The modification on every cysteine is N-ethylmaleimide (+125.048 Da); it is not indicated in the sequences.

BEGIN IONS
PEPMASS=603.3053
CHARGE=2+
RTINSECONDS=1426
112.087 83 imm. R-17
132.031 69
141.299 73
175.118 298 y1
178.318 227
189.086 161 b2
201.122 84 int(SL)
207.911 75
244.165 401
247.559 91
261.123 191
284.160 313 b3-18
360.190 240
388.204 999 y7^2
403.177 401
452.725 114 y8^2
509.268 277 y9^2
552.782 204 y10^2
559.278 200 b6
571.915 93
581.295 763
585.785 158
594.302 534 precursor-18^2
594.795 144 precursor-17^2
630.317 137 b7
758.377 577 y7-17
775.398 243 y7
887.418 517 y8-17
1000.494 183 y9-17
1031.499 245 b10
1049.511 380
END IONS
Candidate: TSLEGAAMNRR
P(correct): 99%
Modified residues: none
Molecular formula: C47H84N18O17S
Explained intensity: 63%
Backbone bonds with an ion: 7 of 10

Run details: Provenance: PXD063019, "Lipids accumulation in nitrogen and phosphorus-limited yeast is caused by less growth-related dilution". The study's record names Yarrowia lipolytica and Rhodotorula toruloides. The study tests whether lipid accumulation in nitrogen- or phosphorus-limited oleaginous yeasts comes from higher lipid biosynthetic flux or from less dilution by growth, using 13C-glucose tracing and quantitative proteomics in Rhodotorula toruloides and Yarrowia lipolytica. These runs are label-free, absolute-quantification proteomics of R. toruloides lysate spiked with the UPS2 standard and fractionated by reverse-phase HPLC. Sample conditions: strain: IFO0880; material: cells; method: label-free data-dependent acquisition, Orbitrap Fusion Lumos. Proteins were cut into peptides with trypsin. Precursor fragmentation: HCD.